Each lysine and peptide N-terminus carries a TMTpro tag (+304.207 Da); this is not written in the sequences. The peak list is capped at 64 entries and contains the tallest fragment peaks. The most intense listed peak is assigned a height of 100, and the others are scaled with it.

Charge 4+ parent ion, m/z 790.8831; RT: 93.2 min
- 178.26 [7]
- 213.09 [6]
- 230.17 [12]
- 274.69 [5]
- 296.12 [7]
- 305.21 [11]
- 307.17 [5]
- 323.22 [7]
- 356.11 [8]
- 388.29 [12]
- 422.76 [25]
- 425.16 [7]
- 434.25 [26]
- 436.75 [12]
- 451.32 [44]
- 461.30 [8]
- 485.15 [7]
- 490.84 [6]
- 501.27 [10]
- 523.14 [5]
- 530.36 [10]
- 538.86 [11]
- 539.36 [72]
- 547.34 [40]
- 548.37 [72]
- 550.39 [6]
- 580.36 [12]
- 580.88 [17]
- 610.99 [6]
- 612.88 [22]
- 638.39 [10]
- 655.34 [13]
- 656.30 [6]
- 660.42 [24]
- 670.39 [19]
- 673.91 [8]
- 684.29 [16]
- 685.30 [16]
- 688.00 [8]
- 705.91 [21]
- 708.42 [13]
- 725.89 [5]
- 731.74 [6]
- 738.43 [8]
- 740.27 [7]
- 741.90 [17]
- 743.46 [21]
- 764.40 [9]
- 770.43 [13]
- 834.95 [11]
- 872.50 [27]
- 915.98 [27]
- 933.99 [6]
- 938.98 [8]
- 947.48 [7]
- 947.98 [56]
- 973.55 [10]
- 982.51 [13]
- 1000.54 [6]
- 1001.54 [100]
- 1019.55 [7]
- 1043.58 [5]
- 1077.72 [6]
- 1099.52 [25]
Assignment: EIIT(+79.97)EEPS(+79.97)EEEADM(+15.99)PKPK
Chance of being right: 0.99
Modifications: phosphorylation on T4, phosphorylation on S8 and oxidation on M14
Molecular formula: C112[13C]21H219N23[15N]6O51P2S
Bonds covered: 13 of 17
Measured neutral mass: 3159.503 Da
Stretches of unproven order: T4-E6, P7-E9
Annotated peaks: [(1001.54, "b6-98"), (548.37, "y2"), (539.36, "y4^2+"), (451.32, "y1"), (547.34, "b2"), (872.50, "b5-98"), (434.25, "b1"), (1099.52, "b6"), (660.42, "b3"), (612.88, "y5^2+"), (743.46, "b4-98"), (705.91, "y7^2+"), (670.39, "y6^2+"), (580.88, "y5-64^2+"), (982.51, "y12-98^2+"), (770.43, "y8^2+"), (305.21, "cleaved tag"), (834.95, "y9^2+"), (638.39, "y6-64^2+"), (530.36, "y2-18"), (738.43, "y8-64^2+"), (673.91, "y7-64^2+"), (688.00, "y12^3+"), (933.99, "y11-98^2+"), (490.84, "y3^2+"), (1077.72, "y4"), (523.14, "int(EEPS(+79.97))"), (274.69, "y2^2+")]

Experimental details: Sample conditions: fraction: 5. Proteolysis: trypsin. Spectra were acquired by HCD fragmentation.